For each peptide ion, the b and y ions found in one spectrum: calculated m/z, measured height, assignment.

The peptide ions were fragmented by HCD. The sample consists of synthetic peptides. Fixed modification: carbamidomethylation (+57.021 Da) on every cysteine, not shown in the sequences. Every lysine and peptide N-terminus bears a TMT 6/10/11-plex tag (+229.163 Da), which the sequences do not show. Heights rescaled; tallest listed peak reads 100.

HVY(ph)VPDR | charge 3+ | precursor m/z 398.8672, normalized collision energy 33
175.119 55 y1+
184.118 14 b1++
194.103 10 y3++
233.652 5 b2++
290.146 10 y2+
355.167 86 b3++
367.229 100 b1+
387.199 94 y3+
404.701 4 b4++
414.686 3 y6++
466.298 55 b2+
486.267 28 y4+
709.327 19 b3+
729.297 31 y5+
808.396 4 b4+
828.365 4 y6+

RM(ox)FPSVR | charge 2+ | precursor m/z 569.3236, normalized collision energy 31
175.119 100 y1+
274.187 5 y2+
361.219 1 y3+
386.271 24 b1+
432.734 1 b5++
458.272 15 y4+
533.307 5 b2+
605.341 15 y5+
680.375 5 b3+
752.376 14 y6+
864.460 4 b5+
963.528 29 b6+

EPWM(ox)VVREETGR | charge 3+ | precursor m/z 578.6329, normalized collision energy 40
175.119 45 y1+
232.140 9 y2+
333.188 36 y3+
359.213 100 b1+
374.191 5 y6++
423.725 7 y7++
456.266 27 b2+
462.231 20 y4+
473.259 11 y8++
591.273 34 y5+
642.345 48 b3+
688.343 7 y11++
789.380 11 b4+
888.449 2 b5+
987.517 2 b6+

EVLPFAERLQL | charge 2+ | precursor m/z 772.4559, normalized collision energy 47
132.102 2 y1+
260.160 4 y2+
359.213 100 b1+
458.281 60 b2+
529.346 8 y4+
571.365 54 b3+
586.337 2 b8++
658.388 2 y5+
668.418 3 b4+
729.425 2 y6+
815.486 8 b5+
876.494 1 y7+
886.524 3 b6+
973.547 9 y8+
1015.566 2 b7+
1086.631 2 y9+
1185.699 2 y10+

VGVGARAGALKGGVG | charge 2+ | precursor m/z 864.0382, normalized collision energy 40
329.239 79 b1+
386.260 100 b2+
449.277 5 b8++
485.328 54 b3+
542.350 34 b4+
613.387 27 b5+
646.409 52 y5+
699.923 12 y14++
719.967 37 b11++
748.477 20 b12++
759.493 22 y6+
769.488 33 b6+
776.988 45 b13++
826.522 18 b14++
830.530 11 y7+
887.551 26 y8+
897.547 7 b8+
958.588 27 y9+
968.584 8 b9+
1081.668 17 b10+
1242.748 13 y12+
1341.816 9 y13+
1398.838 40 y14+

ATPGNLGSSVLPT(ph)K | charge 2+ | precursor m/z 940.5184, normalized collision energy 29
301.207 36 b1+
376.276 98 y1+
402.255 100 b2+
654.343 22 y3+
670.372 21 b5+
739.895 4 y12++
767.427 5 y4+
783.456 19 b6+
840.478 8 b7+
866.495 4 y5+
927.510 13 b8+
1014.542 11 b9+
1113.610 31 b10+
1226.694 76 b11+
1478.782 6 y12+